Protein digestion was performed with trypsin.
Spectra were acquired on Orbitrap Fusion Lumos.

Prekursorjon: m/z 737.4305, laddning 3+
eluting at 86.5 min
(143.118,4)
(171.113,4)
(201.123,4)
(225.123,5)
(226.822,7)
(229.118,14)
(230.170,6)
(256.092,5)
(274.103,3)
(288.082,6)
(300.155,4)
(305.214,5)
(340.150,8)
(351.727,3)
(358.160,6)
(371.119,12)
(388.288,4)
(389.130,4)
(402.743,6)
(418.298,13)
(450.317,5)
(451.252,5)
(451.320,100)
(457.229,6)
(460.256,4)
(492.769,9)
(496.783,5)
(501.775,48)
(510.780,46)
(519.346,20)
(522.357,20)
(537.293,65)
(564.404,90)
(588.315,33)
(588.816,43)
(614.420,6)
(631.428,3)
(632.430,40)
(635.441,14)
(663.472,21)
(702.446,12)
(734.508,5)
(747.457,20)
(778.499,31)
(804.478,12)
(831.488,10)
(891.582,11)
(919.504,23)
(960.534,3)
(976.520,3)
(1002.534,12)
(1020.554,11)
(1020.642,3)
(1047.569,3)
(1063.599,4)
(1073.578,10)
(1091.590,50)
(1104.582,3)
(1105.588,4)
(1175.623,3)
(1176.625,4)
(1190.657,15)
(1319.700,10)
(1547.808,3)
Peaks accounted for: y1 at 451.320; y2 at 564.404; y3 at 663.472; y4 at 778.499; y5 at 891.582; b1 at 418.298; b2 at 519.346; b3 at 632.430; b4 at 747.457; b5 at 804.478; b6 at 919.504; b7 at 1020.554; b8 at 1091.590; b9 at 1190.657; b10 at 1319.700; b12 at 1547.808; b3-18 at 614.420; b7-18 at 1002.534; b8-18 at 1073.578; a8 at 1063.599; int AV-28 at 143.118; int AV at 171.113; int LN(deam)-28 at 201.123; int LN(deam) at 229.118; int GDT-18 at 256.092; int GDT at 274.103; int N(deam)GD at 288.082; int AVE at 300.155; int ELD-18 at 340.150; int ELD at 358.160; int N(deam)GDT at 389.130; int VELD at 457.229; whole tag at 305.214
Candidate peptides:
1) (tmtpro)-LTLN(deam)GDTAVELDVLK(tmtpro) (confident)
Formula: C86[13C]14H170N18[15N]4O32
Precursor mass error: -0.3 ppm
Share of listed intensity explained: 59%
Backbone bonds with an ion: 14 of 14
Residues whose order the peaks leave open: none